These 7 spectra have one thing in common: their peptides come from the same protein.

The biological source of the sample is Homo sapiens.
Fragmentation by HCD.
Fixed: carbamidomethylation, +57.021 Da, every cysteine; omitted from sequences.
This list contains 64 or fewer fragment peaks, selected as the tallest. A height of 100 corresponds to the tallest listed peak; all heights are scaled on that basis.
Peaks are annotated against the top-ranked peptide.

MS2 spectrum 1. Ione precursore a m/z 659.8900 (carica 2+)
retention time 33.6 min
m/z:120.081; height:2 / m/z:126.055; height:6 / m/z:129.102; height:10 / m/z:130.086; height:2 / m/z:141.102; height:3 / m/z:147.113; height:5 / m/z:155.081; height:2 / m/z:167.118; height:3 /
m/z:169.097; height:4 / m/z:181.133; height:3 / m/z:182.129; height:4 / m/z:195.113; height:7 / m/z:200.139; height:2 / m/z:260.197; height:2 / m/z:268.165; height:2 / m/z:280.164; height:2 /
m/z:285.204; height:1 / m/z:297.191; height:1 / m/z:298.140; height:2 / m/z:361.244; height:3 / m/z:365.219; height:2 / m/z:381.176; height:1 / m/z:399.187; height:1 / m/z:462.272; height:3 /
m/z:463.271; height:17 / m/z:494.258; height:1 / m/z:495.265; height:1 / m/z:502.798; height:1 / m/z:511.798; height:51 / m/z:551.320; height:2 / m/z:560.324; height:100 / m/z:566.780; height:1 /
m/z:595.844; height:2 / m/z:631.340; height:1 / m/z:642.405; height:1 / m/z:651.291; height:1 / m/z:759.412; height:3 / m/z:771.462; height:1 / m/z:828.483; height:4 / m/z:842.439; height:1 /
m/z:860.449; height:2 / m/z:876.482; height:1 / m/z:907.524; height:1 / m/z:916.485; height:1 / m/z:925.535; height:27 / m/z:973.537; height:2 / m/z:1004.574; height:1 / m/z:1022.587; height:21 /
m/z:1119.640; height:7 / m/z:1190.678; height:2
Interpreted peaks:
147.113: y1
260.197: y2
361.244: y3
771.462: y7
828.483: y8
925.535: y9
463.271: y9^2+
1022.587: y10
511.798: y10^2+
1119.640: y11
560.324: y11^2+
1190.678: y12
595.844: y12^2+
200.139: b2
297.191: b3
129.102: y1-H2O
130.086: y1-NH3
907.524: y9-H2O
1004.574: y10-H2O
502.798: y10-H2O^2+
551.320: y11-H2O^2+
182.129: b2-H2O
280.164: b3-NH3
141.102: AP-CO internal
155.081: PG internal
167.118: PP-CO internal
169.097: AP internal
195.113: PP internal
268.165: PGL internal
298.140: PAE internal
365.219: PPGL internal
399.187: PAET internal
462.272: PPPGL internal
Putative IDs:
#1 KAPPPGLPAETIK - confident, 99%

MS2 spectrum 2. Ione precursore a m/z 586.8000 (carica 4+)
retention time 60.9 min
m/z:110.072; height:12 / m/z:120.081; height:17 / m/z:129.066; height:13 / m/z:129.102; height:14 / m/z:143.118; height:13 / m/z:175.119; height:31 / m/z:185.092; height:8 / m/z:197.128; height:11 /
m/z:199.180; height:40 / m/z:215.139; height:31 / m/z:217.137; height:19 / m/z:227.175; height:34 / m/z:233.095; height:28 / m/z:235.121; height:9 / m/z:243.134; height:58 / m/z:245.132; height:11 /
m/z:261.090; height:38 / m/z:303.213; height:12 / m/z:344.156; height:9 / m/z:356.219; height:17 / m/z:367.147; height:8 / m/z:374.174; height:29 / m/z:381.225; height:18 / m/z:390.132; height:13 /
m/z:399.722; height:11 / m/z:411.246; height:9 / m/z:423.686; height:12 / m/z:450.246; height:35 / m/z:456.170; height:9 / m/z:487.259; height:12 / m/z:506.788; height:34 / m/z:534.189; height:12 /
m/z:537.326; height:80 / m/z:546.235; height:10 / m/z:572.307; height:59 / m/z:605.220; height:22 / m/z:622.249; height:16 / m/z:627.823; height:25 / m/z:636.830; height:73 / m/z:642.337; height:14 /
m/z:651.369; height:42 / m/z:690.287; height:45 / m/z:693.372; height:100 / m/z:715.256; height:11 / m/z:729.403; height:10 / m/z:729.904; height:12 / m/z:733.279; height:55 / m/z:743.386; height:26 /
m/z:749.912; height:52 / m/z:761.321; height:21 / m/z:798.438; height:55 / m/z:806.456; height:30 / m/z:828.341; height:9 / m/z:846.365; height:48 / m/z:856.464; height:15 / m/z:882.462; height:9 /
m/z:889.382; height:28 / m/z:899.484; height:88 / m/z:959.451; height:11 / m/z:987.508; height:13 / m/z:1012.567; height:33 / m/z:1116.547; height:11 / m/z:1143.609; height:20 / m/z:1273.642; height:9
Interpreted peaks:
175.119: y1
303.213: y2
537.326: y4
651.369: y5
798.438: y6
399.722: y6^2+
899.484: y7
450.246: y7^2+
1012.567: y8
506.788: y8^2+
1143.609: y9
572.307: y9^2+
636.830: y10^2+
693.372: y11^2+
749.912: y12^2+
806.456: y13^2+
261.090: b2
390.132: b3
534.189: b5
605.220: b6
733.279: b7
846.365: b8
959.451: b9
882.462: y7-NH3
627.823: y10-H2O^2+
233.095: a2
129.066: GA internal
197.128: LT-H2O internal
199.180: LL-CO internal
215.139: LT internal
217.137: ML-CO internal
227.175: LL internal
235.121: PH internal
243.134: LE internal
245.132: ML internal
344.156: SGAQ internal
356.219: LLE internal
374.174: LEM internal
487.259: LLEM internal
110.072: immonium H
120.081: immonium F
Putative IDs:
#1 MEESGAQLLLEMLTFNPHKR - confident, 99%

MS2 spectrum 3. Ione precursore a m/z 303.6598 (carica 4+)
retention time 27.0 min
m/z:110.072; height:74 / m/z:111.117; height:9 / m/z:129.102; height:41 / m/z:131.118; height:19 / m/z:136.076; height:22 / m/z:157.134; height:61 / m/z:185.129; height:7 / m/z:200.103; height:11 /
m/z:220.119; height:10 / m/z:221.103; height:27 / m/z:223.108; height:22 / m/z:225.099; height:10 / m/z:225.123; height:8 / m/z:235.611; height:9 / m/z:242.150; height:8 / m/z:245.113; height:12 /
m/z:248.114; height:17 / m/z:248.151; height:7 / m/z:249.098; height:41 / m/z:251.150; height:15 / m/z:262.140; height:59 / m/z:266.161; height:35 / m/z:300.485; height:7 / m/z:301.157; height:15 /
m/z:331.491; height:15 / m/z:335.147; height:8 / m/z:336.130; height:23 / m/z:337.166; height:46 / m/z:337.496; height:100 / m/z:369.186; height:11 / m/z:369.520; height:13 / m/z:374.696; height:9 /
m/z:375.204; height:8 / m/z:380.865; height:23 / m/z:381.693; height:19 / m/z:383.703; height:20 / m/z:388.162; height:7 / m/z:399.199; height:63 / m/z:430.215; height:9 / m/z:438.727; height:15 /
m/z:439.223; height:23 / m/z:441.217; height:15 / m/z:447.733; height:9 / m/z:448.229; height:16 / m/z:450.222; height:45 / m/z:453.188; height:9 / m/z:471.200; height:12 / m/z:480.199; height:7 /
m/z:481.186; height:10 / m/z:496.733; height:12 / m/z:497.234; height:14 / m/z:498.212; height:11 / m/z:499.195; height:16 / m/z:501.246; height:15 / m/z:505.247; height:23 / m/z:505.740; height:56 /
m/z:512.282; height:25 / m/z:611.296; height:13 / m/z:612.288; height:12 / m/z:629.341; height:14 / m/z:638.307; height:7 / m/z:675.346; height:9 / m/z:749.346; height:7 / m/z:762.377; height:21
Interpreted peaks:
262.140: y2
399.199: y3
200.103: y3^2+
512.282: y4
675.346: y5
762.377: y6
381.693: y6^2+
450.222: y7^2+
300.485: y7^3+
380.865: y9^3+
185.129: b2
245.113: y2-NH3
441.217: y7-H2O^2+
505.247: y8-H2O^2+
505.740: y8-NH3^2+
157.134: a2
225.099: HS internal
242.150: LQ internal
251.150: LH internal
266.161: HK internal
388.162: HSY internal
501.246: HSYL internal
110.072: immonium H
136.076: immonium Y
Putative IDs:
#1 ALQHSYLHKD - confident, 99%

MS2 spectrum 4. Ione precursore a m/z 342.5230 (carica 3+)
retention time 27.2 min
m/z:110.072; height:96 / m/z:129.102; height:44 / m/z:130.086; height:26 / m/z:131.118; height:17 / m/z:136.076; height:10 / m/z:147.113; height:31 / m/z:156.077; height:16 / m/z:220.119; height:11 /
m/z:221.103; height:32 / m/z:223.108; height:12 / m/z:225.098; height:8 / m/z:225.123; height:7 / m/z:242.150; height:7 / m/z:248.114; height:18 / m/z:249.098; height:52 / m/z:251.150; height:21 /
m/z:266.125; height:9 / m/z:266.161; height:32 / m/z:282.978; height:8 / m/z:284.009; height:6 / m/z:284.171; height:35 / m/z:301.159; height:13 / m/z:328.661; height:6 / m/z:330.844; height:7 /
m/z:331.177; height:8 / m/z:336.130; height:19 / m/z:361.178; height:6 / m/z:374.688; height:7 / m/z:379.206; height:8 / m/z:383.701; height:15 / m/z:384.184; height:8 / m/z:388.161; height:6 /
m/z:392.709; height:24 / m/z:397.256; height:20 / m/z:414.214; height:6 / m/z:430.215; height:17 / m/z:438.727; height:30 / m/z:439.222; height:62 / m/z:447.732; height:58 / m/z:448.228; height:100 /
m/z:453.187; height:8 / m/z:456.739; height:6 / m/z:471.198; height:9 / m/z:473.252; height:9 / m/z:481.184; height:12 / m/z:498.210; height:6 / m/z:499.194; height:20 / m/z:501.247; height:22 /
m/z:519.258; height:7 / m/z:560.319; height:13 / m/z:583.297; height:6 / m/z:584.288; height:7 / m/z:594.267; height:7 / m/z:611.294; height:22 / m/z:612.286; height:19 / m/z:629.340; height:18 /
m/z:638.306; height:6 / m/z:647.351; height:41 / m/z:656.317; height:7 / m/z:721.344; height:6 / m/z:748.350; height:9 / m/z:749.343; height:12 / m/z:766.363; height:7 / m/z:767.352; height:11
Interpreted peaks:
147.113: y1
284.171: y2
397.256: y3
560.319: y4
647.351: y5
392.709: y6^2+
456.739: y7^2+
242.150: b2
379.206: b3
129.102: y1-H2O
130.086: y1-NH3
266.161: y2-H2O
629.340: y5-H2O
383.701: y6-H2O^2+
447.732: y7-H2O^2+
225.123: b2-NH3
448.228: b4-H2O
611.294: b5-H2O
225.098: HS internal
251.150: LH internal
266.125: QH internal
388.161: HSY internal
414.214: YLH internal
501.247: HSYL internal
110.072: immonium H
136.076: immonium Y
Putative IDs:
#1 LQHSYLHK - confident, 99%

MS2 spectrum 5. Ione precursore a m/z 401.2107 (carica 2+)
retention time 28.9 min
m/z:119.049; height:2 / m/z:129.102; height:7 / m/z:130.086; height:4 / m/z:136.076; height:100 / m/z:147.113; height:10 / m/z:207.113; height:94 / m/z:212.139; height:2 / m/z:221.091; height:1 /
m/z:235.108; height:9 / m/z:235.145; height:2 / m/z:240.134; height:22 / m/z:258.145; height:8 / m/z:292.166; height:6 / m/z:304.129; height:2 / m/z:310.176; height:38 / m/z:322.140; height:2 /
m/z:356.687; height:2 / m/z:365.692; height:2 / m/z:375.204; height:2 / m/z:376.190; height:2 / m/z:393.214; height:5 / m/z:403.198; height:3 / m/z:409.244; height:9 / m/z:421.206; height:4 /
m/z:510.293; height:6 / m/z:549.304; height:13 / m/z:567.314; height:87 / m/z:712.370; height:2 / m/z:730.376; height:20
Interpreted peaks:
147.113: y1
310.176: y2
409.244: y3
510.293: y4
567.314: y5
730.376: y6
365.692: y6^2+
235.108: b2
129.102: y1-H2O
130.086: y1-NH3
292.166: y2-H2O
549.304: y5-H2O
712.370: y6-H2O
356.687: y6-H2O^2+
207.113: a2
221.091: YG internal
240.134: GTV-H2O internal
258.145: GTV internal
304.129: YGT-H2O internal
322.140: YGT internal
421.206: YGTV internal
136.076: immonium Y
Putative IDs:
#1 AYGTVYK - confident, 99%

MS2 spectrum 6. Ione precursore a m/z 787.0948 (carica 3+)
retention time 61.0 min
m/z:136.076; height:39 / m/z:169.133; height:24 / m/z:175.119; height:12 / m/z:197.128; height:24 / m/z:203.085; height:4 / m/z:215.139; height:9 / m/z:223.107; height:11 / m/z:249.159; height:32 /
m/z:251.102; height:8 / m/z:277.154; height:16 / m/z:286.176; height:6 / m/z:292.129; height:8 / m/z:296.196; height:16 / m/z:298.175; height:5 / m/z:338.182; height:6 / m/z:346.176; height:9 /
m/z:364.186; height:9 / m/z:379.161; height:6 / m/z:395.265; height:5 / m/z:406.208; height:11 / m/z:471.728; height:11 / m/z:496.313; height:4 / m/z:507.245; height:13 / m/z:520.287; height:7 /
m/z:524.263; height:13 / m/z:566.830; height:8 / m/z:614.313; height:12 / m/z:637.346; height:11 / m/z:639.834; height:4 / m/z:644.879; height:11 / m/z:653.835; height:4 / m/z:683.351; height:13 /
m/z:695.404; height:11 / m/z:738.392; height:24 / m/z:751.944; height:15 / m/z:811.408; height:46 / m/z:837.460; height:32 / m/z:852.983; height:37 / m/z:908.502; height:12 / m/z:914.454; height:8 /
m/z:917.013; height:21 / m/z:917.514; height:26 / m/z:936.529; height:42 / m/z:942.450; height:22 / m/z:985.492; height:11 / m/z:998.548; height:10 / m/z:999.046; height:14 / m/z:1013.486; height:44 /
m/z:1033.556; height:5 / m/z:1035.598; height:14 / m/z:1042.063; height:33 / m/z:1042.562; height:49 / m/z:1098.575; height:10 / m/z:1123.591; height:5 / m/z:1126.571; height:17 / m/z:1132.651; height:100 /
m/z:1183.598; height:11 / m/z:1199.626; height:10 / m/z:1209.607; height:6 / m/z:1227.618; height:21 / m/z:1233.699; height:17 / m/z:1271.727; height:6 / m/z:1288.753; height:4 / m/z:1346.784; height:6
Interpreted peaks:
175.119: y1
338.182: y2
524.263: y3
637.346: y4
738.392: y5
837.460: y6
936.529: y7
1035.598: y8
1132.651: y9
566.830: y9^2+
1233.699: y10
1346.784: y11
520.287: b4
683.351: b5
811.408: b6
406.208: b6^2+
942.450: b7
471.728: b7^2+
1013.486: b8
507.245: b8^2+
1126.571: b9
1227.618: b10
614.313: b10^2+
1209.607: b10-H2O
653.835: b11-H2O^2+
914.454: a7
985.492: a8
1098.575: a9
1199.626: a10
169.133: PV-CO internal
197.128: PV internal
203.085: MA internal
215.139: LT internal
223.107: YS-CO internal
249.159: IY-CO internal
251.102: YS internal
277.154: IY internal
286.176: ALT internal
292.129: YQ internal
296.196: PVV internal
298.175: TPV internal
346.176: IYS-H2O internal
364.186: IYS internal
379.161: SYQ internal
395.265: PVVV internal
496.313: PVVVT internal
136.076: immonium Y
Putative IDs:
#1 RIYSYQMALTPVVVTLWYR - confident, 99%

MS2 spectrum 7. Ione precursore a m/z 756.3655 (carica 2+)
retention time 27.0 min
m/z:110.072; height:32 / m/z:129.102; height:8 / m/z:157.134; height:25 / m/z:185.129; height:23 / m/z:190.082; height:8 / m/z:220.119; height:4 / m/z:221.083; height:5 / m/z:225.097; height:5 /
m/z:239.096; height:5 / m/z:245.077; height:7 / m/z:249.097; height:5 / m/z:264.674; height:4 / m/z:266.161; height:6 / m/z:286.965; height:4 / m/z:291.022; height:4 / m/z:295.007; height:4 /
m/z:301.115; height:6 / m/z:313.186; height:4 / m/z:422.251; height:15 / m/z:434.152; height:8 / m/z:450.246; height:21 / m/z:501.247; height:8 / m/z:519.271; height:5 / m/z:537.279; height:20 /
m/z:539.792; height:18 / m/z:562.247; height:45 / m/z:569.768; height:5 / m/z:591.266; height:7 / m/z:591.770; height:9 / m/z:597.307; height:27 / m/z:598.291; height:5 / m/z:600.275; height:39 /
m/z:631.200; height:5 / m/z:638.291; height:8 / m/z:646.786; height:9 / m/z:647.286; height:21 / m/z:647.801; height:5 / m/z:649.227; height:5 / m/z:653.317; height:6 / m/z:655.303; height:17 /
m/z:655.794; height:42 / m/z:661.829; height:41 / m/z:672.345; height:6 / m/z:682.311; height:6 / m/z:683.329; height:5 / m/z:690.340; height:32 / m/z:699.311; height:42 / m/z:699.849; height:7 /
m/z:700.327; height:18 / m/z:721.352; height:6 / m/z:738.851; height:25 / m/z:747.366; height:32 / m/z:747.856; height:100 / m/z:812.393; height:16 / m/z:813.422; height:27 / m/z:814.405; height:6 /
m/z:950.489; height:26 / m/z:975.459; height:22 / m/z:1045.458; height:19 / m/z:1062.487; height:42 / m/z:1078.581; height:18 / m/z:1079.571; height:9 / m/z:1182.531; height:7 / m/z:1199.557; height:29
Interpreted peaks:
190.082: y2
434.152: y4
562.247: y5
699.311: y6
812.393: y7
975.459: y8
1062.487: y9
1199.557: y10
600.275: y10^2+
185.129: b2
313.186: b3
450.246: b4
537.279: b5
813.422: b7
950.489: b8
1078.581: b9
539.792: b9^2+
597.307: b10^2+
661.829: b11^2+
690.340: b12^2+
301.115: y3-H2O
1045.458: y9-NH3
591.266: y10-H2O^2+
655.303: y11-H2O^2+
655.794: y11-NH3^2+
519.271: b5-H2O
653.317: b11-NH3^2+
157.134: a2
422.251: a4
747.366: parent-H2O^2+
747.856: parent-NH3^2+
225.097: HS internal
245.077: DE internal
266.161: HK internal
501.247: HSYL internal
110.072: immonium H
591.770: y10-H2O^2+ iso1
Putative IDs:
#1 ALQHSYLHKDEGN - confident, 99%

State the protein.
Cyclin-dependent kinase 4 (CDK4, P11802).

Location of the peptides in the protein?
AYGTVYK (16-22), KAPPPGLPAETIK (106-118), RIYSYQMALTPVVVTLWYR (163-181), MEESGAQLLLEMLTFNPHKR (264-283), ALQHSYLHKD (289-298), ALQHSYLHKDEGN (289-301), LQHSYLHK (290-297).

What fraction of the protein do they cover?
24% of the sequence (72 out of 303 residues).